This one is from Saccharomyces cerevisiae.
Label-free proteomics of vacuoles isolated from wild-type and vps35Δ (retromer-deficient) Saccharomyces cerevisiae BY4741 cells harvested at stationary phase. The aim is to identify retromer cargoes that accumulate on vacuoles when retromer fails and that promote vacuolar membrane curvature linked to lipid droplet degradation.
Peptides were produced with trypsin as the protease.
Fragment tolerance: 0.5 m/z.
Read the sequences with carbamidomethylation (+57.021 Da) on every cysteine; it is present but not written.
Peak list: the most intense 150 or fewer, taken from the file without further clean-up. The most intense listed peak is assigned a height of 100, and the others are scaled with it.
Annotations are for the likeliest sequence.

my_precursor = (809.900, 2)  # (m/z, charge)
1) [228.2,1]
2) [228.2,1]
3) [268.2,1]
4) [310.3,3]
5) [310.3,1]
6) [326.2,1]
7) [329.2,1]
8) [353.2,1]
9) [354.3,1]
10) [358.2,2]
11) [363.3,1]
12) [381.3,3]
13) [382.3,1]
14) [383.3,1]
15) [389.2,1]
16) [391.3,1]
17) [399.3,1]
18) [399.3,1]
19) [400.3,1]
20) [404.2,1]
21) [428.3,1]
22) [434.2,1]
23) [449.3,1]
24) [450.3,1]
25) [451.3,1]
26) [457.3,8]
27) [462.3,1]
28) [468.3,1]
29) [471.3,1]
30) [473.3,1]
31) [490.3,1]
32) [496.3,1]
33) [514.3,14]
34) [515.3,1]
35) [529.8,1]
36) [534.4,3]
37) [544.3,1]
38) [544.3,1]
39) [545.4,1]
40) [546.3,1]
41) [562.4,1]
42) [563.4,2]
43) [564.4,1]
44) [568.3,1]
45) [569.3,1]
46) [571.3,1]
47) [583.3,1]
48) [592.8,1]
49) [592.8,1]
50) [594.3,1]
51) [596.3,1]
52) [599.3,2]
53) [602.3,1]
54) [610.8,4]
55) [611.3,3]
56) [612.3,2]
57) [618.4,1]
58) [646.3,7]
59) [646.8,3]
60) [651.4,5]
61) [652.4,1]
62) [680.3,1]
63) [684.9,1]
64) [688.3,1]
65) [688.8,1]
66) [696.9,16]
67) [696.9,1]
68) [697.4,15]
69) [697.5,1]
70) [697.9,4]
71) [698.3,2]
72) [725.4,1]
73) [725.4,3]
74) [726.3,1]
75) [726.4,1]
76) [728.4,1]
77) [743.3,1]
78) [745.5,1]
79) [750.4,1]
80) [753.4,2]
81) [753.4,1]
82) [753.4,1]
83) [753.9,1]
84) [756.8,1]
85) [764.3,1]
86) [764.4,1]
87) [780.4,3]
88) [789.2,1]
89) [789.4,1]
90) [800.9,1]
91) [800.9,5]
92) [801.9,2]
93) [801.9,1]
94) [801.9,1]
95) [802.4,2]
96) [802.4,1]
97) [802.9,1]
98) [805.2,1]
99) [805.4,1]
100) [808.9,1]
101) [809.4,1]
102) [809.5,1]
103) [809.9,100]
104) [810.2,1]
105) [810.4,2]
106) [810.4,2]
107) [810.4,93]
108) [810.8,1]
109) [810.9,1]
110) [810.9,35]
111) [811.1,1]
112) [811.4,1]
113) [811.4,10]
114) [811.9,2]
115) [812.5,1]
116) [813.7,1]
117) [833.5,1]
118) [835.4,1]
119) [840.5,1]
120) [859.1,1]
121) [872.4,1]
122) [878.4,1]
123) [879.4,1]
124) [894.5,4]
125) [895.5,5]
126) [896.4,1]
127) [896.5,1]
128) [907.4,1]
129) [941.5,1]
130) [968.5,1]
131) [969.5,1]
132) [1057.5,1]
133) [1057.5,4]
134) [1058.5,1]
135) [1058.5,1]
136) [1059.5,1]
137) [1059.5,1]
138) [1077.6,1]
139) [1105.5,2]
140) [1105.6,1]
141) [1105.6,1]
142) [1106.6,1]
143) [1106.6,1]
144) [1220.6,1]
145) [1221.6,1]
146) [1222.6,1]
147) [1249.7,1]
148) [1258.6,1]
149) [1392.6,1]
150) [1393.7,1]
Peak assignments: [(310.3, "b3-18"), (381.3, "b4-18"), (382.3, "b4-18 13C"), (399.3, "b4"), (457.3, "y4"), (496.3, "y5-18"), (514.3, "y5"), (515.3, "y5 13C"), (534.4, "a5"), (544.3, "b5-18"), (562.4, "b5"), (610.8, "y10^2"), (646.3, "y11^2"), (651.4, "y6"), (652.4, "y6 13C"), (696.9, "y12^2"), (725.4, "b6"), (726.3, "b6 13C"), (753.4, "y13^2"), (780.4, "y7"), (800.9, "parent-18^2"), (894.5, "y8"), (968.5, "b8"), (1057.5, "y9"), (1058.5, "y9 13C"), (1105.5, "b9"), (1220.6, "y10"), (1221.6, "y10 13C"), (1392.6, "y12")]
Matches:
- LITAYYNEHGPGQR, 0.99
PTMs: none
Explained intensity: 20%
Cleavages seen: 10 of 13
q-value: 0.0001
From protein: Protein EAR1 (EAR1, Q03212)
Location: 75-88
Taxon: Saccharomyces cerevisiae
Neutral mass: 1617.785 Da
Order not shown by the fragments: P11-R14